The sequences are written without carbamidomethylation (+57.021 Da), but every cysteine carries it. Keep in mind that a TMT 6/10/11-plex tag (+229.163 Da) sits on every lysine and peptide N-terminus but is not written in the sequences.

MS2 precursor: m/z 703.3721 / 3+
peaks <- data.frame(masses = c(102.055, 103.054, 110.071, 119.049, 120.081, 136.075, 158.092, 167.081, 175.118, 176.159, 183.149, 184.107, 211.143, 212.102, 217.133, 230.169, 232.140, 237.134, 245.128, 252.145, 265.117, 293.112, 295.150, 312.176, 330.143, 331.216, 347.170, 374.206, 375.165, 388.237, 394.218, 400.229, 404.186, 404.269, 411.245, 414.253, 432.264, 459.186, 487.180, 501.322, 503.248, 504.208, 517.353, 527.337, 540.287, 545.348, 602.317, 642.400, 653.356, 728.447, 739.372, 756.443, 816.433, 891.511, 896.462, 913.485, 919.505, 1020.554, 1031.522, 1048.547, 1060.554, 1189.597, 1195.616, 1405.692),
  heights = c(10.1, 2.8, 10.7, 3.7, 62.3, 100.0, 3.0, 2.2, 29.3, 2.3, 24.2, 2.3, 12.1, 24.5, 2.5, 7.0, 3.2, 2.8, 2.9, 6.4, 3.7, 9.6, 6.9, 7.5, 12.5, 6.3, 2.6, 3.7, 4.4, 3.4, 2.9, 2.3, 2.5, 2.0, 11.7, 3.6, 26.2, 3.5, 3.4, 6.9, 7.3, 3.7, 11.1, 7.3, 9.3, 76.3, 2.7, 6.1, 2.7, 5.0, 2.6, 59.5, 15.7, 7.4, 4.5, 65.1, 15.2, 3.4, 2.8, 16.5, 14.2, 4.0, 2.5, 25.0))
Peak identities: y1 at 175.12; y2 at 312.18; y3 at 411.25; y4 at 540.29; y6 at 816.43; y7 at 913.49; y8 at 1060.55; y9 at 1189.60; b1 at 331.22; b2 at 432.26; b3 at 545.35; b4 at 642.40; b5 at 756.44; b6 at 919.51; b7 at 1048.55; b8 at 1195.62; y1-17 at 158.09; y2-17 at 295.15; y3-17 at 394.22; y7-17 at 896.46; b2-18 at 414.25; b3-18 at 527.34; b7-17 at 1031.52; a2 at 404.27; a3 at 517.35; a5 at 728.45; a6 at 891.51; a7 at 1020.55; internal-LP-28 at 183.15; internal-PN-28 at 184.11; internal-LP at 211.14; internal-PN at 212.10; internal-FP-28 at 217.13; internal-VH at 237.13; internal-FP at 245.13; internal-YE-28 at 265.12; internal-YE at 293.11; internal-PLY at 374.21; internal-PNY at 375.17; internal-PLYE at 503.25; internal-PNYE at 504.21; internal-PLYEV at 602.32; internal-PLYEVH at 739.37; E immonium at 102.06; H immonium at 110.07; F immonium at 120.08; Y immonium at 136.08; cleaved tag at 230.17
Rank 1: TTLPNYEFPLYEVHR
Confidence in the match: confident, 99%
Modified residues: only the fixed ones; Formula: C96[13C]4H147N22[15N]O27; Theoretical neutral mass: 2107.0941 Da; Mass error: +0.2 ppm; Backbone bonds with an ion: 13 of 14; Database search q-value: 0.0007; Source protein: SH3 domain-containing protein (NEMVEDRAFT_v1g237996, A7RG30); Position in protein: 301-315; Observed mass: 2107.094 Da; Order not fixed by the main ion series: L10-Y11

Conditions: The sample originates from Nematostella vectensis. Sample conditions: material: decellularized mesoglea (extracellular matrix). The peptides result from digestion with trypsin. MS used: Q Exactive.